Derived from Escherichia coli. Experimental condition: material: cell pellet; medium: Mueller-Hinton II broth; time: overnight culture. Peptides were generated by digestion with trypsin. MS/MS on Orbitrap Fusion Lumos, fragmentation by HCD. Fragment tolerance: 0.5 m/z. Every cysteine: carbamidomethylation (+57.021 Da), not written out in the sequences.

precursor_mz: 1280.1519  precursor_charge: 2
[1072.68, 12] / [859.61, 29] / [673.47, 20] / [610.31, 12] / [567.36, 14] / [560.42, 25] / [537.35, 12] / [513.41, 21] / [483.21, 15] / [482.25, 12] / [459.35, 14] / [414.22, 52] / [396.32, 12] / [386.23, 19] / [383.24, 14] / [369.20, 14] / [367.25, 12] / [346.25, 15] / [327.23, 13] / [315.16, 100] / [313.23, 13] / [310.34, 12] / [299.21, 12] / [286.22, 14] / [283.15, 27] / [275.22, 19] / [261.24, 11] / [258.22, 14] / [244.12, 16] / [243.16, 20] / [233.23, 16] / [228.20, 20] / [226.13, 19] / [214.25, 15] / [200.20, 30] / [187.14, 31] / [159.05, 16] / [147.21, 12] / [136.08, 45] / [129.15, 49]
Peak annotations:
m/z 129.15: y1-H2O
m/z 147.21: y1
m/z 187.14: b2
m/z 258.22: y2-NH3
m/z 275.22: y2
m/z 315.16: b3
m/z 346.25: y3
m/z 386.23: a4
m/z 396.32: b4-H2O
m/z 414.22: b4
m/z 459.35: y4
m/z 513.41: b5
m/z 560.42: y5
m/z 610.31: b6-NH3
m/z 673.47: y6
m/z 859.61: y7
m/z 1072.68: y9
Top candidate: GEQVVNIGSQDMNDNVWLTLAKK
Probability correct: 0.99
Next best: nothing close
PTMs: none
Elemental formula: C110H179N31O37S
Calculated monoisotopic mass: 2558.2799 Da
Matched intensity: 54%
Order taken from the database: G1-E2, N6-D14, N15-V16